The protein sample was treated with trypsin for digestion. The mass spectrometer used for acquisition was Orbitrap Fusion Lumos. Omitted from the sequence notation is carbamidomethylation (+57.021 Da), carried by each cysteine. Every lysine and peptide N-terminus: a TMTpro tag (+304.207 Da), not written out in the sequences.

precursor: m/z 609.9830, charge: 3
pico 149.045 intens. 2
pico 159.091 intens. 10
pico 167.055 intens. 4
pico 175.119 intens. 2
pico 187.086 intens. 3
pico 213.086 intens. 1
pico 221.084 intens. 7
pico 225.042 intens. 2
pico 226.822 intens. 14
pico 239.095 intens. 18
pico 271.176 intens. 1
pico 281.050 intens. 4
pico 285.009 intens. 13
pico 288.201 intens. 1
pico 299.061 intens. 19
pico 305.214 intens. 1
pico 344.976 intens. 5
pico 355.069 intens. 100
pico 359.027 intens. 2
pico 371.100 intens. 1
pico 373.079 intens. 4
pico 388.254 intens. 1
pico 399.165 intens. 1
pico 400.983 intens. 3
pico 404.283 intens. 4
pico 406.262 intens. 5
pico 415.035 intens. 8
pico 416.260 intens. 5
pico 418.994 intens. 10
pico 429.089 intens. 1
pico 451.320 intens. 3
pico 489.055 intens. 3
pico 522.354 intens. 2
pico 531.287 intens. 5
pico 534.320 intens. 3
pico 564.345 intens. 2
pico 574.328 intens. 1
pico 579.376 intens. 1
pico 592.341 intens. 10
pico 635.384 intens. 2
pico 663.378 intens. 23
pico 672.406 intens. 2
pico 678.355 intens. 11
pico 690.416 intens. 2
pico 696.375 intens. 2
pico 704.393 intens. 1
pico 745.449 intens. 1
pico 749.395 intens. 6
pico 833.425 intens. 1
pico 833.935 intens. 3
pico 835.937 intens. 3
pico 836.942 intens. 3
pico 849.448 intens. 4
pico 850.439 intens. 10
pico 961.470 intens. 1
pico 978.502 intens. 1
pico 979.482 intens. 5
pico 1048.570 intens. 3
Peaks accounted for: 663.378 -> b3, 678.355 -> y5, 850.439 -> y7, 159.091 -> immonium W, 592.341 -> b2, 749.395 -> y6, 979.482 -> y8, 416.260 -> y3, 406.262 -> b1, 531.287 -> y4, 849.448 -> b4, 175.119 -> y1, 635.384 -> a3, 564.345 -> a2, 961.470 -> y8-H2O, 574.328 -> b2-H2O, 978.502 -> b5, 288.201 -> y2, 271.176 -> y2-NH3, 305.214 -> tag ion
Top hit: TWAWETAFDQIR, very high, 99%
Formula: C79[13C]7H123N19[15N]2O23 | Precursor mass error: -0.2 ppm | Explained intensity: 29% | Bonds covered: 11 of 11 | Residues the ladder does not order: none